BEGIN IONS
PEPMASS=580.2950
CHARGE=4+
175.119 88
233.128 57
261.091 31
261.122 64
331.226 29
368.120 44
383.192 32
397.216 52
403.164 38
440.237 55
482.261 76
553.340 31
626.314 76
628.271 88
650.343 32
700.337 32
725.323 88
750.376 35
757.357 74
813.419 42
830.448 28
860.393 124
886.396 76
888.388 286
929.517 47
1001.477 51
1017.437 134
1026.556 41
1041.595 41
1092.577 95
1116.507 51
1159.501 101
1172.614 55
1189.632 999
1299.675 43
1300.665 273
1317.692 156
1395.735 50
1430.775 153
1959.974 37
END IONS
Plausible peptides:
- FLHDDPYIQPYVQEIERR [firm]
Monoisotopic mass: 2317.1491 Da
Precursor error: +0.8 ppm
Matched intensity: 73%
Bond coverage: 9 of 17
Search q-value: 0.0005
Protein: 1,4-alpha-glucan branching enzyme (NEMVEDRAFT_v1g165393, A7S1S6)
Protein positions: 10-27
Taxon: Nematostella vectensis
Measured neutral mass: 2317.151 Da
Peak identities:
y9	1189.632
b7	888.388
y10-17	1300.665
y10	1317.692
y11	1430.775
a7	860.393
y8	1092.577
y1	175.119
b5	628.271
b6	725.323
int. PY	261.122
int. PY-28	233.128
y9-17	1172.614
y9(3+)	397.216
b8	1001.477
y7	929.517
int. HDD	368.120
y10-18	1299.675
y6-17	813.419
y10-18(2+)	650.343
y6	830.448

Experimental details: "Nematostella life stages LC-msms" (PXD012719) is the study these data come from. Organism: Nematostella vectensis. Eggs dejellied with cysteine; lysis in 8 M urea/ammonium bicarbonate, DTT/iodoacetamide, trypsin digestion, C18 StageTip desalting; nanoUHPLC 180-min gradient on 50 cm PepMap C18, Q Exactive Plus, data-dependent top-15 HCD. The protein sample was treated with trypsin for digestion. These are deconvoluted peaks, so an ion of higher charge, the precursor included, can appear at its 1+ m/z.